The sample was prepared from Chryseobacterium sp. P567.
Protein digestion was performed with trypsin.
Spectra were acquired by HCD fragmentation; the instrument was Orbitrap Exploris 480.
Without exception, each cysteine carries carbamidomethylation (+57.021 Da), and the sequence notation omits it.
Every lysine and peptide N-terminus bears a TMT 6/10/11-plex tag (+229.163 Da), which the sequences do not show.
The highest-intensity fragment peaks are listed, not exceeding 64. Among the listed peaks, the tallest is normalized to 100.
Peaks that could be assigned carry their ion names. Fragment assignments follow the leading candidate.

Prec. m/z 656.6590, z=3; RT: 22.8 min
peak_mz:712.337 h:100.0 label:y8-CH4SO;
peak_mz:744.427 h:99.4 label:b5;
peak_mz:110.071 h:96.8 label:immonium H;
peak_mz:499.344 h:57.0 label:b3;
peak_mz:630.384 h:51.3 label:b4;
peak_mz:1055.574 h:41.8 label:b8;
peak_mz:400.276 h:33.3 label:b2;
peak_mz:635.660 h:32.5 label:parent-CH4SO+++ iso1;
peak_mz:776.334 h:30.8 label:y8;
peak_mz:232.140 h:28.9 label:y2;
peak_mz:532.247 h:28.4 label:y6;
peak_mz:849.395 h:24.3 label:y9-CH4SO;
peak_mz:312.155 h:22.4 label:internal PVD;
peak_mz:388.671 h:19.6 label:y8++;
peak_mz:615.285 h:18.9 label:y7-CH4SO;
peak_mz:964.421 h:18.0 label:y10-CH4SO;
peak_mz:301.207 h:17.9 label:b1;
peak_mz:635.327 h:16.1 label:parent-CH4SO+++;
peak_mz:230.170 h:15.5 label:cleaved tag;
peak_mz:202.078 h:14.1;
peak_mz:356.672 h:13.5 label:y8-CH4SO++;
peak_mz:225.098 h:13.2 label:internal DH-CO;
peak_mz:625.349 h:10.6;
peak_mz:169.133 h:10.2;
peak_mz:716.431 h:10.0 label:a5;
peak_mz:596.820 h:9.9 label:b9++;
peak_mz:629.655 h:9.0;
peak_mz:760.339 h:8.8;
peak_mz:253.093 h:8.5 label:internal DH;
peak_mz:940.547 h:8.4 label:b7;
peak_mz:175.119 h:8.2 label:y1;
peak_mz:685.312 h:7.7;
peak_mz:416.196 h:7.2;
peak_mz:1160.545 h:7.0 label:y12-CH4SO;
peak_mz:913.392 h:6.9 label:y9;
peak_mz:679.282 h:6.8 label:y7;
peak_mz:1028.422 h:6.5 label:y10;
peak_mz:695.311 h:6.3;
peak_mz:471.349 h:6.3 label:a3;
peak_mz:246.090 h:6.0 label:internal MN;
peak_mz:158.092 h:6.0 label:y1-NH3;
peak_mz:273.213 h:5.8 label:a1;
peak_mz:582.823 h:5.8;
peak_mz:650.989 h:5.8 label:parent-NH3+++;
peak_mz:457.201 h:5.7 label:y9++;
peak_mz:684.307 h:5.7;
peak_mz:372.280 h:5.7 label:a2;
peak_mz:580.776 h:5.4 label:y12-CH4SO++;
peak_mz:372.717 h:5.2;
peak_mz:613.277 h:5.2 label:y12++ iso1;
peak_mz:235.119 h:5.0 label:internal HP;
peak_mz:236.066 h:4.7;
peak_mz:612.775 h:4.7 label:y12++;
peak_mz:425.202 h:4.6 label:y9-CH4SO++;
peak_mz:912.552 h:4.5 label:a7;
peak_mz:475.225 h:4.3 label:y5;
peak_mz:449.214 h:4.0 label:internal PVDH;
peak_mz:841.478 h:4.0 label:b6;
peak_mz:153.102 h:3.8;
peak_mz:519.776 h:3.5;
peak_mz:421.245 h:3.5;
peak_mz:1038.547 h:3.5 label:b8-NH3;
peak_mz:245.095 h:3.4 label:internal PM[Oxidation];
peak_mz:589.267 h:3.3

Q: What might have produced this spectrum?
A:
  AVVMNPVDHPM[Oxidation]GGGEGR [high, 99%]

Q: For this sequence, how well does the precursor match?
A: The error is -0.2 ppm, given a calculated m/z of 656.6591.

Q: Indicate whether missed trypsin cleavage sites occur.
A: Missed cleavages: none.

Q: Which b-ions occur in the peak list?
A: b1, b2, b3, b4, b5, b6, b7, b8 and b9.

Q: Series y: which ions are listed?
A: y1, y2, y5, y6, y7, y8, y9, y10 and y12.